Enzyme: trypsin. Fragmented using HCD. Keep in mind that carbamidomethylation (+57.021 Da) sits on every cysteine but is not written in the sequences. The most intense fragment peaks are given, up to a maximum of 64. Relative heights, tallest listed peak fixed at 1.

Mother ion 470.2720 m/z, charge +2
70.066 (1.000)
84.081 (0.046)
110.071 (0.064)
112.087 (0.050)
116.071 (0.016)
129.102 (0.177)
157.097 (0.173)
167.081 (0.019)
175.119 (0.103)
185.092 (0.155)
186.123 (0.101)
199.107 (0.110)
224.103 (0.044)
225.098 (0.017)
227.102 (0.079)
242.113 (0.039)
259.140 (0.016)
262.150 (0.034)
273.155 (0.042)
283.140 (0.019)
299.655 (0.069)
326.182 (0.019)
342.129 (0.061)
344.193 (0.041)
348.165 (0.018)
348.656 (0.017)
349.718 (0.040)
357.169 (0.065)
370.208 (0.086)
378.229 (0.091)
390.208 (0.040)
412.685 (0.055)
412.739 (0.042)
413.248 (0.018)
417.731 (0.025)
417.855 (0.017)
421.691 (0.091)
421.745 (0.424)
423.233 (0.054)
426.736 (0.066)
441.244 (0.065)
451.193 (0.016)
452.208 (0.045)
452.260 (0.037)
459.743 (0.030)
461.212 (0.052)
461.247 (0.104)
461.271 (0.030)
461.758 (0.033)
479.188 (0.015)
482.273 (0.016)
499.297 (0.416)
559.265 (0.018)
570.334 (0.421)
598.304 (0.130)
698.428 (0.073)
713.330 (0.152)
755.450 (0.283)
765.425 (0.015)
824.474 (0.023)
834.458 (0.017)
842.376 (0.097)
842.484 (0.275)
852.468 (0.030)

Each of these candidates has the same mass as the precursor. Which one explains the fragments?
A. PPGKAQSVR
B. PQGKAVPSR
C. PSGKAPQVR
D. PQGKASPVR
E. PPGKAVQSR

Answer: C
Matches among the b and y ions: 4 for A, 7 for B, 14 for C, 6 for D and 6 for E.

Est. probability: 0.99
Assigned peaks: immonium P (70.066) | immonium K-NH3 (84.081) | immonium R-NH3 (112.087) | a2 (157.097) | b2-H2O (167.081) | y1 (175.119) | b2 (185.092) | int(GK) (186.123) | b3-H2O (224.103) | b3 (242.113) | int(SGK) (273.155) | int(SGKA) (344.193) | y6(2+) (349.718) | b4 (370.208) | y7(2+) (378.229) | y8-H2O(2+) (412.739) | a5 (413.248) | y8(2+) (421.745) | b5-H2O (423.233) | b5 (441.244) | prec-H2O(2+) (461.271) | prec-NH3(2+) (461.758) | y4-NH3 (482.273) | y4 (499.297) | y5 (570.334) | y6 (698.428) | y7 (755.450) | b8 (765.425) | y8-H2O (824.474) | y8 (842.484)